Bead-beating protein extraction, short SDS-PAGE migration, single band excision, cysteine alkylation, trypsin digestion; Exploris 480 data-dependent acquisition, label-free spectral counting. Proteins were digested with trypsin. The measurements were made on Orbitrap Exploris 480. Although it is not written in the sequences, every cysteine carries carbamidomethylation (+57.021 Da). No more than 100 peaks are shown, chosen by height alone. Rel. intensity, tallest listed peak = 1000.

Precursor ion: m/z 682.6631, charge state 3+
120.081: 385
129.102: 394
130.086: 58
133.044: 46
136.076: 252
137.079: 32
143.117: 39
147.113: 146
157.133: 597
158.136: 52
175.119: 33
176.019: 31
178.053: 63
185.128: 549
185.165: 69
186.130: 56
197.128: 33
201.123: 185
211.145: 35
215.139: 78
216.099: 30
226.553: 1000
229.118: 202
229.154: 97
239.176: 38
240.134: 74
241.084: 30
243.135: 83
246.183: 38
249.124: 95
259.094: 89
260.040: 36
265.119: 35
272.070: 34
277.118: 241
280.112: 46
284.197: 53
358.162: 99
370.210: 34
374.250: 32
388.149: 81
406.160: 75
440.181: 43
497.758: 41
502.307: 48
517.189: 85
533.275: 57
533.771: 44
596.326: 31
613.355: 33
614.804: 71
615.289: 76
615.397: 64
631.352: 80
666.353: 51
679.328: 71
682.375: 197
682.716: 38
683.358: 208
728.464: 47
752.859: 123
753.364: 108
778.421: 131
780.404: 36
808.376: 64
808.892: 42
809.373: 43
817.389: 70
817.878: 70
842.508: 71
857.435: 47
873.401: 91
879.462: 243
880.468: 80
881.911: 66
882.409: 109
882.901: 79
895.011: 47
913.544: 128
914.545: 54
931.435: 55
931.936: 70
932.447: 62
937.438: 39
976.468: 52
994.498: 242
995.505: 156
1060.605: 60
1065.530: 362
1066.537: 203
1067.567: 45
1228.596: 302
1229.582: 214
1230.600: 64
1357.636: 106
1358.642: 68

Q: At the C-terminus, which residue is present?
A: That is lysine (K).

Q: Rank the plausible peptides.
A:
1. ALVEEFEYADTFEQARK - secure

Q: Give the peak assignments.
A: {"120.081": "Imm-F", "129.102": "y1-H2O", "130.086": "y1-NH3", "136.076": "Imm-Y", "137.079": "Imm-Y isotope", "147.113": "y1", "157.133": "a2", "158.136": "a2 isotope", "185.128": "b2", "186.130": "b2 isotope", "201.123": "internal-VE-CO", "229.118": "internal-VE", "241.084": "internal-EE-H2O", "249.124": "internal-TF", "259.094": "internal-EE", "277.118": "internal-EF", "284.197": "b3", "358.162": "internal-VEE", "374.250": "y3", "388.149": "internal-EEF-H2O", "406.160": "internal-EEF", "440.181": "internal-FEY", "497.758": "y8++", "502.307": "y4", "533.275": "y9++", "533.771": "y9++ isotope", "614.804": "y10++", "631.352": "y5", "679.328": "y11++", "752.859": "y12++", "753.364": "y12++ isotope", "778.421": "y6", "808.376": "y13-H2O++", "817.389": "y13++", "873.401": "y14-NH3++", "879.462": "y7", "880.468": "y7 isotope", "881.911": "y14++", "882.409": "y14++ isotope", "931.435": "y15++", "931.936": "y15++ isotope", "976.468": "y8-H2O", "994.498": "y8", "995.505": "y8 isotope", "1065.530": "y9", "1066.537": "y9 isotope", "1228.596": "y10", "1357.636": "y11", "1358.642": "y11 isotope"}

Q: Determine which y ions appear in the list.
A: y1, y3, y4, y5, y6, y7, y8, y9, y10, y11, y12, y13, y14 and y15.

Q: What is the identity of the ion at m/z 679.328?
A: The peak at m/z 679.328 is y11++: the last 11 residues (EYADTFEQARK), charge 2+.